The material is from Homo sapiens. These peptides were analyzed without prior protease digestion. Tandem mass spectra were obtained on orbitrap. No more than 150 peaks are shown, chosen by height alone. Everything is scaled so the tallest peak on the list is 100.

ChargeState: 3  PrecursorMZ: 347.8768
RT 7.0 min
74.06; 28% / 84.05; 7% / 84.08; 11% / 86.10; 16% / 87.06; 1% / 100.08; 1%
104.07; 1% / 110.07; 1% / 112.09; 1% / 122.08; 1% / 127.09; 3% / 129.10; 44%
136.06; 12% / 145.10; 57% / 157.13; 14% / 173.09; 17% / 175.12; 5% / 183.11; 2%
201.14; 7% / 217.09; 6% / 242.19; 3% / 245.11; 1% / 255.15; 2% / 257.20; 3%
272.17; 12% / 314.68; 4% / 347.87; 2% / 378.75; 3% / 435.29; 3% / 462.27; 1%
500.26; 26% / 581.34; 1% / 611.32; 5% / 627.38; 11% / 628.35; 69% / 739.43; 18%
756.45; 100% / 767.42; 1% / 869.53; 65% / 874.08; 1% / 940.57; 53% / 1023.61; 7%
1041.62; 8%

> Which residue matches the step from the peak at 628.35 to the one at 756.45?
The observed gap, 128.10, agrees with the residue mass of lysine (K), 128.09.

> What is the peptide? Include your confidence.
TAIKKNNPR - 99%

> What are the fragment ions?
756.45 [y(6)] | 628.35 [y(5)] | 869.53 [y(7)] | 145.10 [a(2)] | 940.57 [y(8)] | 74.06 [a(1)] | 500.26 [y(4)] | 739.43 [y(6)-NH3] | 173.09 [b(2)] | 86.10 [imm. L/I] | 272.17 [y(2)] | 84.08 [imm. K-NH3] | 1041.62 [parent] | 175.12 [y(1)] | 611.32 [y(5)-NH3] | 314.68 [y(5)++] | 242.19 [int IK] | 257.20 [int KK] | 255.15 [y(2)-NH3] | 462.27 [y(8)-NH3++] | 112.09 [imm. R-NH3] | 87.06 [imm. N]

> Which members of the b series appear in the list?
b2.

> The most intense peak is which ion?
At m/z 756.45 the ion is y(6), which denotes the last 6 residues (KKNNPR), charge 1+.